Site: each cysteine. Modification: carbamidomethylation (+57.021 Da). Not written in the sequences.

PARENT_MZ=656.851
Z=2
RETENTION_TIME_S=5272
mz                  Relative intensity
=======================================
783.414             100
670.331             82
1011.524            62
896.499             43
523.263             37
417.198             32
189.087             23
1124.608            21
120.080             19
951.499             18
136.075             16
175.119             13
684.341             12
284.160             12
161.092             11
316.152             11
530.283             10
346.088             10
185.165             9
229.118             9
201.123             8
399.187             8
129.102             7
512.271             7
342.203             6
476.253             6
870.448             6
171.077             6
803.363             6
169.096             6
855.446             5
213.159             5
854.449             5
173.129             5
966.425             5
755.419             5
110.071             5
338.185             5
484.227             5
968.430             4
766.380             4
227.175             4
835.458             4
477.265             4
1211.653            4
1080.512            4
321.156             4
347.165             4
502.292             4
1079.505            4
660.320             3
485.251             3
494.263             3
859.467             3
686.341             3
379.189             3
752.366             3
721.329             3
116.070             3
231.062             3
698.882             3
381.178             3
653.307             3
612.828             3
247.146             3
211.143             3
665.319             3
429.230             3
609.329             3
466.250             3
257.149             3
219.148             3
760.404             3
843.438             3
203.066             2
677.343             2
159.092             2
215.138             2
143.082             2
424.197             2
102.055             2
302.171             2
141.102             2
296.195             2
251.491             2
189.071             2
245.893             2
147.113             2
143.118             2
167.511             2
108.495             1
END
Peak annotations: {"y6": 783.414, "y5": 670.331, "y8": 1011.524, "y7": 896.499, "y4": 523.263, "b4": 417.198, "b2": 189.087, "y9": 1124.608, "immonium F": 120.080, "immonium Y": 136.075, "y1": 175.119, "b3-H2O": 284.160, "a2": 161.092, "int. SLD": 316.152, "b5": 530.283, "int. LD": 229.118, "int. SL": 201.123, "b4-H2O": 399.187, "b5-H2O": 512.271, "int. LDI": 342.203, "b2-H2O": 171.077, "int. SL-CO": 173.129, "y2": 338.185, "y6-NH3": 766.380, "int. IL": 227.175, "y10": 1211.653, "y2-NH3": 321.156, "y5-NH3": 653.307, "b3": 302.171}
Peptide: TSLDILFGQYR [near certain, 99%]
PTMs: none; Chemical formula: C60H93N15O18; Calculated mass: 1311.6823 Da; Matched intensity: 70%; Cleavages seen: 9 of 10; Taxon: Toxoplasma gondii; Neutral mass: 1311.687 Da; Residues the ladder does not order: G8-Q9

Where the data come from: Organism(s): Toxoplasma gondii ME49. Recorded for this sample: strain: ME49; extract: in-gel tryptic digest. For digestion, trypsin was used. Recorded on Orbitrap Eclipse.